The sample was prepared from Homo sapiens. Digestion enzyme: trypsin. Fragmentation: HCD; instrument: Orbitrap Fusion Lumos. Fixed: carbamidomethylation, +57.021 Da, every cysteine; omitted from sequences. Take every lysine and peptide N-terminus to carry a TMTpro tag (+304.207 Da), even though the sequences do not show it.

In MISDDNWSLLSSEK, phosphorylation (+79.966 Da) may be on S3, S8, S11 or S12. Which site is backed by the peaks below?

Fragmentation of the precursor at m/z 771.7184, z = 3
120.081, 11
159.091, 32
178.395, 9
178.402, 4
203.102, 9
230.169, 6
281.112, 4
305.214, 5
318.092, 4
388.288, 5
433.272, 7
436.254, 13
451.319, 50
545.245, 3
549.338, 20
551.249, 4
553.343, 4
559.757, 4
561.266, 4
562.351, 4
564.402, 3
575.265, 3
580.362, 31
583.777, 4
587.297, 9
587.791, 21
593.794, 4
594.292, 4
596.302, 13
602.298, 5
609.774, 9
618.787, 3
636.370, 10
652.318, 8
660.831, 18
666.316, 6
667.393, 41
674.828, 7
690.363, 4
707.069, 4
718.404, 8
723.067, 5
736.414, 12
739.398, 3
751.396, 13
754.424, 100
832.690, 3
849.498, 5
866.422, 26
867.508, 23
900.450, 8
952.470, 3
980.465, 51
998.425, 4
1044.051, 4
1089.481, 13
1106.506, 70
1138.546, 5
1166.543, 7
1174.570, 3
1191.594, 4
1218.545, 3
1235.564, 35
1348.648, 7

Site assignment: S8 (MISDDNWS[+79.9663]LLSSEK). S8, not S11, is consistent with y4 at 754.424 and y5 at 867.508. On the basis of y3 at 667.393, y4 at 754.424 and y5 at 867.508, the site that fits is S8, not S12. Putting the modification on S8 matches b4 at 751.396, b5 at 866.422 and b6 at 980.465; putting it on S3 does not.

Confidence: 0.99
Annotation:
* 451.319 = y1
* 580.362 = y2
* 667.393 = y3
* 754.424 = y4
* 867.508 = y5
* 436.254 = b1
* 549.338 = b2
* 636.370 = b3
* 751.396 = b4
* 866.422 = b5
* 980.465 = b6
* 1166.543 = b7
* 562.351 = y2-H2O
* 736.414 = y4-H2O
* 849.498 = y5-H2O
* 1235.564 = b8-H3PO4
* 1348.648 = b9-H3PO4
* 952.470 = a6
* 1138.546 = a7
* 318.092 = internal SDD
* 159.091 = imm W
* 305.214 = tag ion